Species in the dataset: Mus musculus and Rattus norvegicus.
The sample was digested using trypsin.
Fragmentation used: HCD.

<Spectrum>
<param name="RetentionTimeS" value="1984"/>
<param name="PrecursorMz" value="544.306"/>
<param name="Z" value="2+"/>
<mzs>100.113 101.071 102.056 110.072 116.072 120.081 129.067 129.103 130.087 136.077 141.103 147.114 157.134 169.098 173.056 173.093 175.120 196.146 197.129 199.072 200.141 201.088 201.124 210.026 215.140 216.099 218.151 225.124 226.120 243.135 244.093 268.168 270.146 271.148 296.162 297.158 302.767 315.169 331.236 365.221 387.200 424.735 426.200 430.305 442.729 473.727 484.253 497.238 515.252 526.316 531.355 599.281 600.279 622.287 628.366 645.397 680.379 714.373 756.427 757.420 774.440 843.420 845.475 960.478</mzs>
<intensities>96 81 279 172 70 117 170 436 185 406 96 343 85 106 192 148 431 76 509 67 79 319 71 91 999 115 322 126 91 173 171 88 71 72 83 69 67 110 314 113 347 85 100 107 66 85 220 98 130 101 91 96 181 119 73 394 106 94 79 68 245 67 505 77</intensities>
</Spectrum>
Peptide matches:
1. ELAENTVIAK | 0.99
Mods: none
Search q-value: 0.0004
Species: Rattus norvegicus
Residues the ladder does not order: E1-L2
Explained peaks: 102.056 [a1], 129.103 [y1-H2O], 130.087 [y1-NH3], 147.114 [y1], 200.141 [y2-H2O], 201.124 [y2-NH3], 215.140 [a2], 218.151 [y2], 225.124 [b2-H2O], 243.135 [b2], 296.162 [b3-H2O], 297.158 [int. NTV-H2O], 315.169 [int. NTV], 331.236 [y3], 430.305 [y4], 531.355 [y5], 628.366 [y6-NH3], 645.397 [y6], 756.427 [y7-H2O], 757.420 [y7-NH3], 774.440 [y7], 845.475 [y8]